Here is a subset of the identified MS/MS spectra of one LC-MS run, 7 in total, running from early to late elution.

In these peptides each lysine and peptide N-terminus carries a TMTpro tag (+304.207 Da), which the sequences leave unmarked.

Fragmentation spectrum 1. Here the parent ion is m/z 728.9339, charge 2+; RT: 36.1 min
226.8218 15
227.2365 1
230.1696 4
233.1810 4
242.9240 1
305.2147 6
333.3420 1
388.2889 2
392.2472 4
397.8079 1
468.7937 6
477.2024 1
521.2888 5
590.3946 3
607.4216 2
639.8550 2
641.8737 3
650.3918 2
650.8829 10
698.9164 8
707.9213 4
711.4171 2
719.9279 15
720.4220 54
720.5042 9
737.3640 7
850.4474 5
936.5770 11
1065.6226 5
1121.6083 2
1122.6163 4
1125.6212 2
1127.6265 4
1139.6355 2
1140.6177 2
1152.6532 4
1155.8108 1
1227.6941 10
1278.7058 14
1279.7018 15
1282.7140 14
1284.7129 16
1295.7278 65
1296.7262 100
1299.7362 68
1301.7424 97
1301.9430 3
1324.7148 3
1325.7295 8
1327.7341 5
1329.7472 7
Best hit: SESELKR (95%)
Bonds covered: 5 of 6
Fragment annotation:
226.8218 15 ?
227.2365 1 ?
230.1696 4 ?
233.1810 4 ?
242.9240 1 ?
305.2147 6 cleaved tag
333.3420 1 ?
388.2889 2 ?
392.2472 4 b1
397.8079 1 ?
468.7937 6 y5^2
477.2024 1 ?
521.2888 5 b2
590.3946 3 y2-NH3
607.4216 2 y2
639.8550 2 ?
641.8737 3 b6^2
650.3918 2 ?
650.8829 10 ?
698.9164 8 ?
707.9213 4 ?
711.4171 2 ?
719.9279 15 p-H2O^2
720.4220 54 p-NH3^2
720.5042 9 y3
737.3640 7 b4
850.4474 5 b5
936.5770 11 y5
1065.6226 5 y6
1121.6083 2 ?
1122.6163 4 ?
1125.6212 2 ?
1127.6265 4 ?
1139.6355 2 ?
1140.6177 2 ?
1152.6532 4 ?
1155.8108 1 ?
1227.6941 10 ?
1278.7058 14 ?
1279.7018 15 ?
1282.7140 14 ?
1284.7129 16 ?
1295.7278 65 ?
1296.7262 100 ?
1299.7362 68 ?
1301.7424 97 ?
1301.9430 3 ?
1324.7148 3 ?
1325.7295 8 ?
1327.7341 5 ?
1329.7472 7 ?

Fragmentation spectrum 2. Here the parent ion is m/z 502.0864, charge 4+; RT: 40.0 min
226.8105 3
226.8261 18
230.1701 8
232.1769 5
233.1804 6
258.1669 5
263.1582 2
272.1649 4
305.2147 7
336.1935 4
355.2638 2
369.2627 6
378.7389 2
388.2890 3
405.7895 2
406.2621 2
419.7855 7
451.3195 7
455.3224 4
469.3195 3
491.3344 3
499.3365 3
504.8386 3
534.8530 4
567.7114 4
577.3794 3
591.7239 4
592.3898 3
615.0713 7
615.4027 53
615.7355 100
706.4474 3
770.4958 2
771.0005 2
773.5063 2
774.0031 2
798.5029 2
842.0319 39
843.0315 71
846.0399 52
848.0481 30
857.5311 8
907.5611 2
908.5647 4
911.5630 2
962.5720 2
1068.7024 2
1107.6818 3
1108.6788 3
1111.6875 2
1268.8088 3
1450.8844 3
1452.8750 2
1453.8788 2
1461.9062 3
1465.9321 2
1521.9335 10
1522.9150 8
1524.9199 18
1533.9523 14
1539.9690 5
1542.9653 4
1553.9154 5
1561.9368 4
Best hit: KTVANKK (90%)
Bonds covered: 5 of 6
Fragment annotation:
226.8105 3 ?
226.8261 18 ?
230.1701 8 ?
232.1769 5 ?
233.1804 6 ?
258.1669 5 ?
263.1582 2 ?
272.1649 4 ?
305.2147 7 cleaved tag
336.1935 4 ?
355.2638 2 ?
369.2627 6 b1^2
378.7389 2 ?
388.2890 3 ?
405.7895 2 ?
406.2621 2 ?
419.7855 7 b2^2
451.3195 7 y1
455.3224 4 ?
469.3195 3 b3^2
491.3344 3 ?
499.3365 3 y3^2
504.8386 3 b4^2
534.8530 4 y4^2
567.7114 4 ?
577.3794 3 ?
591.7239 4 ?
592.3898 3 ?
615.0713 7 ?
615.4027 53 ?
615.7355 100 ?
706.4474 3 ?
770.4958 2 ?
771.0005 2 ?
773.5063 2 ?
774.0031 2 ?
798.5029 2 ?
842.0319 39 ?
843.0315 71 ?
846.0399 52 ?
848.0481 30 ?
857.5311 8 ?
907.5611 2 ?
908.5647 4 ?
911.5630 2 ?
962.5720 2 ?
1068.7024 2 y4
1107.6818 3 ?
1108.6788 3 ?
1111.6875 2 ?
1268.8088 3 y6
1450.8844 3 ?
1452.8750 2 ?
1453.8788 2 ?
1461.9062 3 ?
1465.9321 2 ?
1521.9335 10 ?
1522.9150 8 ?
1524.9199 18 ?
1533.9523 14 ?
1539.9690 5 ?
1542.9653 4 ?
1553.9154 5 ?
1561.9368 4 ?

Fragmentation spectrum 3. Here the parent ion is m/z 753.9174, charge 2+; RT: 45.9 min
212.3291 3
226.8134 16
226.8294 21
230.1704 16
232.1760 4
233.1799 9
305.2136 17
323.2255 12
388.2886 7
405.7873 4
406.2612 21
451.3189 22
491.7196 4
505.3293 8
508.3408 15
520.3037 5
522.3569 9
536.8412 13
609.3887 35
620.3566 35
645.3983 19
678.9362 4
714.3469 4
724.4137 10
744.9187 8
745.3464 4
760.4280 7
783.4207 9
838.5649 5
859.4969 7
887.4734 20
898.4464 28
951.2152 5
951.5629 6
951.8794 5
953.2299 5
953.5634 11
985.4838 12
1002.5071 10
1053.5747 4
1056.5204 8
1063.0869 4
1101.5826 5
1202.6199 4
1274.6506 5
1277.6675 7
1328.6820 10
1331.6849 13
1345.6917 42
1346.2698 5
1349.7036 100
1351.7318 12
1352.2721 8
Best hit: TVDYDSAK (99%)
Bonds covered: 7 of 7
Fragment annotation:
212.3291 3 ?
226.8134 16 ?
226.8294 21 ?
230.1704 16 ?
232.1760 4 ?
233.1799 9 ?
305.2136 17 cleaved tag
323.2255 12 ?
388.2886 7 ?
405.7873 4 ?
406.2612 21 b1
451.3189 22 y1
491.7196 4 ?
505.3293 8 b2
508.3408 15 ?
520.3037 5 ?
522.3569 9 y2
536.8412 13 ?
609.3887 35 y3
620.3566 35 b3
645.3983 19 ?
678.9362 4 ?
714.3469 4 ?
724.4137 10 y4
744.9187 8 p-H2O^2
745.3464 4 ?
760.4280 7 ?
783.4207 9 b4
838.5649 5 ?
859.4969 7 ?
887.4734 20 y5
898.4464 28 b5
951.2152 5 ?
951.5629 6 ?
951.8794 5 ?
953.2299 5 ?
953.5634 11 ?
985.4838 12 b6
1002.5071 10 y6
1053.5747 4 ?
1056.5204 8 b7
1063.0869 4 ?
1101.5826 5 y7
1202.6199 4 ?
1274.6506 5 ?
1277.6675 7 ?
1328.6820 10 ?
1331.6849 13 ?
1345.6917 42 ?
1346.2698 5 ?
1349.7036 100 ?
1351.7318 12 ?
1352.2721 8 ?

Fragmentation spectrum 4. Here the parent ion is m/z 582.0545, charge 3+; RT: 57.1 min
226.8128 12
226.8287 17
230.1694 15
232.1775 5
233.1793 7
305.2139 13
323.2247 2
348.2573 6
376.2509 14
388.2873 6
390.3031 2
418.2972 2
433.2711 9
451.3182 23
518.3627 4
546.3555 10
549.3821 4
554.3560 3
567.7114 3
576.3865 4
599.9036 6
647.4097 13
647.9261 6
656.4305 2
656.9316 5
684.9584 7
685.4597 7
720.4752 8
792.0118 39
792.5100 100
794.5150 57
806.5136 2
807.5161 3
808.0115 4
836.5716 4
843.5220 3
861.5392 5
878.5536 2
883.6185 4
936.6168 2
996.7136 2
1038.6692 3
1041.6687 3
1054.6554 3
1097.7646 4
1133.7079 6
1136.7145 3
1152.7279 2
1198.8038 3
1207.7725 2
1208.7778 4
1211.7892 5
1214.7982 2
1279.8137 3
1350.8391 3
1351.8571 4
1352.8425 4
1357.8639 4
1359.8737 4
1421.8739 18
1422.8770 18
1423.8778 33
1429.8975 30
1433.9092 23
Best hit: AGLTTLKK (99%)
Bonds covered: 7 of 7
Fragment annotation:
226.8128 12 ?
226.8287 17 ?
230.1694 15 ?
232.1775 5 ?
233.1793 7 ?
305.2139 13 cleaved tag
323.2247 2 ?
348.2573 6 a1
376.2509 14 b1
388.2873 6 ?
390.3031 2 ?
418.2972 2 ?
433.2711 9 b2
451.3182 23 y1
518.3627 4 a3
546.3555 10 b3
549.3821 4 y4^2
554.3560 3 ?
567.7114 3 ?
576.3865 4 p-NH3^3
599.9036 6 y5^2
647.4097 13 b4
647.9261 6 y6-NH3^2
656.4305 2 ?
656.9316 5 ?
684.9584 7 y7^2
685.4597 7 y7^2+i
720.4752 8 ?
792.0118 39 ?
792.5100 100 ?
794.5150 57 ?
806.5136 2 ?
807.5161 3 ?
808.0115 4 ?
836.5716 4 ?
843.5220 3 b6-H2O
861.5392 5 b6
878.5536 2 ?
883.6185 4 y2
936.6168 2 ?
996.7136 2 y3
1038.6692 3 ?
1041.6687 3 ?
1054.6554 3 ?
1097.7646 4 y4
1133.7079 6 ?
1136.7145 3 ?
1152.7279 2 ?
1198.8038 3 y5
1207.7725 2 ?
1208.7778 4 ?
1211.7892 5 ?
1214.7982 2 ?
1279.8137 3 ?
1350.8391 3 ?
1351.8571 4 y7-NH3
1352.8425 4 ?
1357.8639 4 ?
1359.8737 4 ?
1421.8739 18 ?
1422.8770 18 ?
1423.8778 33 ?
1429.8975 30 ?
1433.9092 23 ?

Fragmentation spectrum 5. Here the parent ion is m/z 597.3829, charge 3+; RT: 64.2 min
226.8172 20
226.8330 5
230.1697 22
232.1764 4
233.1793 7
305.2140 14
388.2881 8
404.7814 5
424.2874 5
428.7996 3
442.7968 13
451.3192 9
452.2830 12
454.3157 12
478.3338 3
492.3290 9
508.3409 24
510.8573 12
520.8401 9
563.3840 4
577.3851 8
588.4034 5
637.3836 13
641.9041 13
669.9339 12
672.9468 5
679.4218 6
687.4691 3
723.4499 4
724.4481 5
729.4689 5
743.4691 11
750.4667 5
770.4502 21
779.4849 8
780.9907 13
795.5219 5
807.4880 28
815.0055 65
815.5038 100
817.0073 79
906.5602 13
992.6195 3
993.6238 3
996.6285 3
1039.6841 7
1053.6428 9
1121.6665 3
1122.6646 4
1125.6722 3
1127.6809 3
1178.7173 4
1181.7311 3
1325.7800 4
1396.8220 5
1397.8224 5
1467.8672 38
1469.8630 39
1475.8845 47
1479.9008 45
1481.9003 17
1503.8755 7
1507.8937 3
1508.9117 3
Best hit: FKVGLEGK (99%)
Bonds covered: 7 of 7
Fragment annotation:
226.8172 20 ?
226.8330 5 ?
230.1697 22 ?
232.1764 4 ?
233.1793 7 ?
305.2140 14 cleaved tag
388.2881 8 ?
404.7814 5 ?
424.2874 5 a1
428.7996 3 ?
442.7968 13 b2^2
451.3192 9 y1
452.2830 12 b1
454.3157 12 ?
478.3338 3 ?
492.3290 9 b3^2
508.3409 24 y2
510.8573 12 ?
520.8401 9 b4^2
563.3840 4 ?
577.3851 8 b5^2
588.4034 5 ?
637.3836 13 y3
641.9041 13 b6^2
669.9339 12 y7^2
672.9468 5 ?
679.4218 6 ?
687.4691 3 ?
723.4499 4 ?
724.4481 5 ?
729.4689 5 ?
743.4691 11 ?
750.4667 5 y4
770.4502 21 ?
779.4849 8 ?
780.9907 13 ?
795.5219 5 ?
807.4880 28 y5
815.0055 65 ?
815.5038 100 ?
817.0073 79 ?
906.5602 13 y6
992.6195 3 ?
993.6238 3 ?
996.6285 3 ?
1039.6841 7 ?
1053.6428 9 ?
1121.6665 3 ?
1122.6646 4 ?
1125.6722 3 ?
1127.6809 3 ?
1178.7173 4 ?
1181.7311 3 ?
1325.7800 4 ?
1396.8220 5 ?
1397.8224 5 ?
1467.8672 38 ?
1469.8630 39 ?
1475.8845 47 ?
1479.9008 45 ?
1481.9003 17 ?
1503.8755 7 ?
1507.8937 3 ?
1508.9117 3 ?

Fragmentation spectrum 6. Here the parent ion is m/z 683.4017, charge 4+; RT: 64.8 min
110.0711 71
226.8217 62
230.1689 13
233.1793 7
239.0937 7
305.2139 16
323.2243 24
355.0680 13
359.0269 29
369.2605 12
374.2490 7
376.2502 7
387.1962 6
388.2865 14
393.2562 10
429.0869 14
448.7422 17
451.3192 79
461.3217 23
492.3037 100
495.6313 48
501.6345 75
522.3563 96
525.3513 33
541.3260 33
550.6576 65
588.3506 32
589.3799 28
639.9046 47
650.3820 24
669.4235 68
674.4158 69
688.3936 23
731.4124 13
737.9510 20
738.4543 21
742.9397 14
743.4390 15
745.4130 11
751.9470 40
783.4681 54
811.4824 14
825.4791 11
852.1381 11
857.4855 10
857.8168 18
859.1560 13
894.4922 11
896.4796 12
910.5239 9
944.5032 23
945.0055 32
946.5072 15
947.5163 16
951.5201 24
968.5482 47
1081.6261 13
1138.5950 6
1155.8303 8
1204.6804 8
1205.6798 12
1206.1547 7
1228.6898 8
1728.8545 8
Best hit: KALQAGTSHFLGQNFAK (99%)
Bonds covered: 12 of 16
Fragment annotation:
110.0711 71 imm(H)
226.8217 62 ?
230.1689 13 ?
233.1793 7 ?
239.0937 7 ?
305.2139 16 cleaved tag
323.2243 24 ?
355.0680 13 ?
359.0269 29 ?
369.2605 12 b1^2
374.2490 7 ?
376.2502 7 ?
387.1962 6 ?
388.2865 14 ?
393.2562 10 ?
429.0869 14 ?
448.7422 17 ?
451.3192 79 y1
461.3217 23 b3^2
492.3037 100 ?
495.6313 48 ?
501.6345 75 b9^3
522.3563 96 y2
525.3513 33 b4^2
541.3260 33 ?
550.6576 65 b10^3
588.3506 32 b11^3
589.3799 28 b6^2
639.9046 47 b7^2
650.3820 24 ?
669.4235 68 y3
674.4158 69 b8-H2O^2
688.3936 23 ?
731.4124 13 ?
737.9510 20 ?
738.4543 21 ?
742.9397 14 b9-H2O^2
743.4390 15 b9-NH3^2
745.4130 11 ?
751.9470 40 b9^2
783.4681 54 y4
811.4824 14 ?
825.4791 11 b10^2
852.1381 11 ?
857.4855 10 ?
857.8168 18 ?
859.1560 13 ?
894.4922 11 y5-NH3
896.4796 12 y14-H2O^2
910.5239 9 ?
944.5032 23 ?
945.0055 32 ?
946.5072 15 ?
947.5163 16 ?
951.5201 24 y6-NH3
968.5482 47 y6
1081.6261 13 y7
1138.5950 6 ?
1155.8303 8 ?
1204.6804 8 ?
1205.6798 12 ?
1206.1547 7 ?
1228.6898 8 y8
1728.8545 8 ?

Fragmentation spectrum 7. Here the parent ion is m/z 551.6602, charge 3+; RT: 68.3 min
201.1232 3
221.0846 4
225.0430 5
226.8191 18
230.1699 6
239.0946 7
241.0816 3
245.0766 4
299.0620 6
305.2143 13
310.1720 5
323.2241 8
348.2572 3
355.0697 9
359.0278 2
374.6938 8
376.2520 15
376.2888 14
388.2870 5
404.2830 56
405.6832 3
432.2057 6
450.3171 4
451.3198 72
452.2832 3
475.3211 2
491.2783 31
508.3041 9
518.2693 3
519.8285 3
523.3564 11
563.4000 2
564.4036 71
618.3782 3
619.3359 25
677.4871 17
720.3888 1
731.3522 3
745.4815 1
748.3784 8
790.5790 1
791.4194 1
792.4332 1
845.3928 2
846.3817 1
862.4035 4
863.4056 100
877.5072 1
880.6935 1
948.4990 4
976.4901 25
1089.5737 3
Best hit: ADQEDLLLK (99%)
Bonds covered: 8 of 8
Fragment annotation:
201.1232 3 ?
221.0846 4 ?
225.0430 5 ?
226.8191 18 ?
230.1699 6 ?
239.0946 7 ?
241.0816 3 ?
245.0766 4 internal ED
299.0620 6 ?
305.2143 13 cleaved tag
310.1720 5 ?
323.2241 8 ?
348.2572 3 a1
355.0697 9 ?
359.0278 2 ?
374.6938 8 ?
376.2520 15 b1
376.2888 14 ?
388.2870 5 ?
404.2830 56 ?
405.6832 3 ?
432.2057 6 ?
450.3171 4 ?
451.3198 72 y1
452.2832 3 ?
475.3211 2 ?
491.2783 31 b2
508.3041 9 ?
518.2693 3 ?
519.8285 3 ?
523.3564 11 ?
563.4000 2 ?
564.4036 71 y2
618.3782 3 ?
619.3359 25 b3
677.4871 17 y3
720.3888 1 a4
731.3522 3 b4-NH3
745.4815 1 ?
748.3784 8 b4
790.5790 1 y4
791.4194 1 ?
792.4332 1 ?
845.3928 2 b5-H2O
846.3817 1 b5-NH3
862.4035 4 ?
863.4056 100 b5
877.5072 1 ?
880.6935 1 ?
948.4990 4 a6
976.4901 25 b6
1089.5737 3 b7

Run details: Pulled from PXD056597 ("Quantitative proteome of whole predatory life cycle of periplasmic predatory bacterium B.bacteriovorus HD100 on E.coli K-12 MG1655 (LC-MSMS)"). The sample originates from Bdellovibrio bacteriovorus HD100. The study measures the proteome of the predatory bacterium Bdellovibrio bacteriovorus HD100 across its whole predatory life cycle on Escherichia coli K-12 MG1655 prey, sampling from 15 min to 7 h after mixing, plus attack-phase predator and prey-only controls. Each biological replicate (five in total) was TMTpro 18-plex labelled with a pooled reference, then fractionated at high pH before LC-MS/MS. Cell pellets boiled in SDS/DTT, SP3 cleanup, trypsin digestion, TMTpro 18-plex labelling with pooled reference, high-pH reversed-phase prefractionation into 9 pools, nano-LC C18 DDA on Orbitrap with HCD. Experimental condition: strain: HD100 and K-12 MG1655; material: cell pellet; genotype: wild type; medium: Ca/HEPES buffer. Peptides were produced with trypsin as the protease. The data come from Orbitrap Fusion Lumos.